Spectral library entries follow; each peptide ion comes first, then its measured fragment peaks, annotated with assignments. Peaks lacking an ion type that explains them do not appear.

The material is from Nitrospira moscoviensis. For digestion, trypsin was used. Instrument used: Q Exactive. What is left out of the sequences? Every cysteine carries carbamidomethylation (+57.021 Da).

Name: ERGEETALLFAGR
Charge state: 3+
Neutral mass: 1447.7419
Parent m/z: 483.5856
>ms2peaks
102.05:19 "a1"
120.08:92 "immonium F"
158.09:28 "y1-NH3"
175.12:81 "y1"
232.14:15 "y2"
286.15:20 "b2"
303.18:66 "y3"
450.24:100 "y4"
563.33:75 "y5"
676.41:21 "y6"
684.28:16 "b6-H2O"
702.29:18 "b6"
745.35:20 "a7"
773.34:48 "b7"
886.41:22 "b8"
Conf.: 0.99